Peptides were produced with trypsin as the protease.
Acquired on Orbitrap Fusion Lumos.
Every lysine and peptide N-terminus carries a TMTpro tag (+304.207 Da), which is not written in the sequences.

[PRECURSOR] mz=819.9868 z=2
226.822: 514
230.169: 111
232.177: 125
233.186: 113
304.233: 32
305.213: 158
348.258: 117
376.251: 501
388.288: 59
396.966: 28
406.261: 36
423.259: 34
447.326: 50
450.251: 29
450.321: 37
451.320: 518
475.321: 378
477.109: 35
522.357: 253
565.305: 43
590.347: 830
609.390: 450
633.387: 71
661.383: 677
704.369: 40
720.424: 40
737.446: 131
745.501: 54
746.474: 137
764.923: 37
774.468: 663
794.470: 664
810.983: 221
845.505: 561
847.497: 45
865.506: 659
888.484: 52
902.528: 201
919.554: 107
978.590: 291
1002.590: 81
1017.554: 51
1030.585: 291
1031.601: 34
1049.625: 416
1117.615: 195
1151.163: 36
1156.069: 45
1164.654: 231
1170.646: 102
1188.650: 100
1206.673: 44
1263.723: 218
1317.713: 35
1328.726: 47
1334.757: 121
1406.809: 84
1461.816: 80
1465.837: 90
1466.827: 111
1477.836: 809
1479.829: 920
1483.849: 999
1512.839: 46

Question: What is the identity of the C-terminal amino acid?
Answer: Residue: lysine (K).

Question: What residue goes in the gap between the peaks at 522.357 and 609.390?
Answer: They sit 87.033 apart, and that matches serine (S) (residue mass 87.032).

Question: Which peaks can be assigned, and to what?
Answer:
- b3, 590.35
- b4, 661.38
- y5, 794.47
- b5, 774.47
- y6, 865.51
- b6, 845.51
- y1, 451.32
- b1, 376.25
- y3, 609.39
- y8, 1049.63
- b2, 475.32
- b8, 1030.59
- y7, 978.59
- y2, 522.36
- y9, 1164.65
- precursor-H2O(2+), 810.98
- y10, 1263.72
- b7, 902.53
- b9, 1117.62
- tag ion, 305.21
- a5, 746.47
- y4, 737.45
- a1, 348.26
- b10-H2O, 1170.65
- b10, 1188.65
- a8, 1002.59
- a4, 633.39
- a2, 447.33
- y6-H2O, 847.50
- y4-NH3, 720.42

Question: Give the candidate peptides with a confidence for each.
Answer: AVDALAGQSAK
Confidence: 99%

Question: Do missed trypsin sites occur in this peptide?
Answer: Missed cleavages: none.

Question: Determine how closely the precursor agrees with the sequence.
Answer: Against the calculated m/z of 819.9872, the error is -0.4 ppm.

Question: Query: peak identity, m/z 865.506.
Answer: m/z 865.506 is assigned as y6, that is, the last 6 residues (AGQSAK), charge 1+.

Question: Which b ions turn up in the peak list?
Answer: b1, b2, b3, b4, b5, b6, b7, b8, b9 and b10.